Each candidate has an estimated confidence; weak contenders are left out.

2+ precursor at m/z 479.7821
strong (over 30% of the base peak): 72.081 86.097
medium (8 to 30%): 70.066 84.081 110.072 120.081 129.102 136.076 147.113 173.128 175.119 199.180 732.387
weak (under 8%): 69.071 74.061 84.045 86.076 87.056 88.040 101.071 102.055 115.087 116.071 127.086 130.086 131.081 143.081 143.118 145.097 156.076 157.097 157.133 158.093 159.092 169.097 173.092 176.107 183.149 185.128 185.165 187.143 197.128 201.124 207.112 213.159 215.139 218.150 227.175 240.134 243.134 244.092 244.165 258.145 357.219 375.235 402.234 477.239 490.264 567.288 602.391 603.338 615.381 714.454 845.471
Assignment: ILEIDSLR [0.99]
Chemical formula: C42H75N11O14 | Monoisotopic mass: 957.5495 Da | Intensity explained: 36% | Backbone bonds with an ion: 5 of 7 | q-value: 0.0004 | Neutral mass: 957.550 Da | Stretches of unproven order: E3-I4, S6-L7
Ions assigned: imm(E-H2O) 84.045 | imm(L/I) 86.097 | imm(D) 88.040 | imm(E) 102.055 | y_1-NH3 158.093 | y_1 175.119 | a_2 199.180 | b_2 227.175 | y_3 375.235 | y_4 490.264 | y_6 732.387 | y_7 845.471

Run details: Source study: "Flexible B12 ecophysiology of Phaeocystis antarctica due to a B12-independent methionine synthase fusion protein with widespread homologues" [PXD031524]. The sample material stems from Phaeocystis antarctica. The protease used was trypsin. The instrument in this experiment was Q Exactive.